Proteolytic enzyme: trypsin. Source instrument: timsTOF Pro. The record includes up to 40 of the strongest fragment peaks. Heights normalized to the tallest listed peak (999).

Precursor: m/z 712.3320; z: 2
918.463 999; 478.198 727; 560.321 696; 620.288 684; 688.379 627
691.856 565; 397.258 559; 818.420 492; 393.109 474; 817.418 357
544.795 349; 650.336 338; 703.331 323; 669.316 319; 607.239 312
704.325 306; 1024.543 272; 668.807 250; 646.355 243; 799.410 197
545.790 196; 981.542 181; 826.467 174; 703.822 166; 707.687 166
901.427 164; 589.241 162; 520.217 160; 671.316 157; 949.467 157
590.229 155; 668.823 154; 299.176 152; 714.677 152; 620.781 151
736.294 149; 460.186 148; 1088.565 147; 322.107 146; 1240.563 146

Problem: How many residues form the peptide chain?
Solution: It contains 12 residues.

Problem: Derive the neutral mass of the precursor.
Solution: Taking the proton mass 1.00728 off the m/z and then multiplying by 2 gives 1422.649 Da.

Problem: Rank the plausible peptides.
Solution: SPC(+47.98)GLTEQYLHK
Probability correct: 90%
Could also be: none found

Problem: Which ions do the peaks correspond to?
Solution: 918.463 -> y7, 560.321 -> y4, 620.288 -> y10^2, 688.379 -> y5, 397.258 -> y3, 393.109 -> b4, 817.418 -> y6, 544.795 -> y9^2, 703.331 -> precursor-18^2, 607.239 -> b6, 668.807 -> y11^2, 799.410 -> y6-18, 703.822 -> precursor-17^2, 901.427 -> y7-17, 736.294 -> b7, 1088.565 -> y9, 322.107 -> int C(+47.98)GL

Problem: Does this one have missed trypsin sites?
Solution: No.